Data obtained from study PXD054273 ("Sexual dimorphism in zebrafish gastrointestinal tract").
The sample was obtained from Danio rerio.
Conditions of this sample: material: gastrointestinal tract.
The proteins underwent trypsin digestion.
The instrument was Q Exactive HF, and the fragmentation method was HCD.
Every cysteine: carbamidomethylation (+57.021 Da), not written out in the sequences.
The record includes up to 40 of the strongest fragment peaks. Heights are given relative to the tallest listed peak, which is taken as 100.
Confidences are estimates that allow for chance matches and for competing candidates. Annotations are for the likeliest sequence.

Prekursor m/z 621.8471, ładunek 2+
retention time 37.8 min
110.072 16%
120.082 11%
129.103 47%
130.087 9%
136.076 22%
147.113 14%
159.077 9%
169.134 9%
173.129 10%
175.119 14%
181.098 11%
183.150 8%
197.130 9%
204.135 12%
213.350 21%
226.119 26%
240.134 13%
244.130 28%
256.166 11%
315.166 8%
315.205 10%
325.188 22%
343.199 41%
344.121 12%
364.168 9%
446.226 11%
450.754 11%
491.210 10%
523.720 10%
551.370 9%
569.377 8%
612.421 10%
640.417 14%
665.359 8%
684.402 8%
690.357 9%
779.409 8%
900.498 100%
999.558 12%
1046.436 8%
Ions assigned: y1 at 147.113, y2 at 204.135, y3 at 364.168, y6 at 690.357, y8 at 900.498, y8(2+) at 450.754, y9 at 999.558, b2 at 244.130, b3 at 343.199, y1-H2O at 129.103, y1-NH3 at 130.087, b2-H2O at 226.119, b3-H2O at 325.188, a3 at 315.205, VP-CO internal at 169.134, VP internal at 197.130
Peptide call: DKVPLNVLCGK - secure, 99%
Mods: only the fixed ones
Elemental formula: C54H95N15O16S
Precursor error: -0.4 ppm
Explained intensity: 58%
Cleavages seen: 6 of 10
Taxon: Danio rerio
Precursor neutral mass: 1241.680 Da
Order taken from the database: D1-K2, P4-L5, N6-L8